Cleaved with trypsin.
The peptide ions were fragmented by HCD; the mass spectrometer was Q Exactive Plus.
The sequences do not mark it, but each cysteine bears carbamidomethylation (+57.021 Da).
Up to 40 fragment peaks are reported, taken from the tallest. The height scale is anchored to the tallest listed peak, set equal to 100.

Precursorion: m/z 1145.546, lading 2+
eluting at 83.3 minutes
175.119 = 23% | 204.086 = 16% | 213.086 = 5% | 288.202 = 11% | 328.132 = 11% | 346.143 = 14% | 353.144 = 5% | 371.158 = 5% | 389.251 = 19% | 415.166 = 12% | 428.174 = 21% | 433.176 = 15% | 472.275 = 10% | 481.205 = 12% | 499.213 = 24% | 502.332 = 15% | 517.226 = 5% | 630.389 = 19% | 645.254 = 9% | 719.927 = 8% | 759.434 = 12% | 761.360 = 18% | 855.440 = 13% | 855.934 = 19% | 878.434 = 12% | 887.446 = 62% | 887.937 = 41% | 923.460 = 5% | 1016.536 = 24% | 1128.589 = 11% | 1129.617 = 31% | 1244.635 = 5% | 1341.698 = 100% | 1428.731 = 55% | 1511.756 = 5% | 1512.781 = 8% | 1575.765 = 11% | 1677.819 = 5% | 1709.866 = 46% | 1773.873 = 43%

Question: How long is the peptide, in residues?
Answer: A total of 21 residues.

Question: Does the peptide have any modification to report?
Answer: Yes. The peptide carries the following: oxidation on M9.

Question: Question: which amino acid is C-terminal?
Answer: Arginine (R)

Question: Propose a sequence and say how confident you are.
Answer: ETTGGAPTM[Oxidation]SPDLEQEQLTIR
Confidence in the match: 0.99
Next best: none

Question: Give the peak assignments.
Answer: y1+ = 175.12, b2-H2O+ = 213.09, y2+ = 288.20, internal PTM[Oxidation]-H2O = 328.13, internal PTM[Oxidation] = 346.14, b4-H2O+ = 371.16, y3+ = 389.25, b5-H2O+ = 428.17, internal PTM[Oxidation]S = 433.18, b6-H2O+ = 499.21, y4+ = 502.33, b6+ = 517.23, y5+ = 630.39, internal PTM[Oxidation]SPD = 645.25, y6+ = 759.43, y15-H2O++ = 878.43, y8+ = 1016.54, y9+ = 1129.62, y10+ = 1244.64, y11+ = 1341.70, y12+ = 1428.73, y13+ = 1575.77, y15-CH4SO+ = 1709.87, y15+ = 1773.87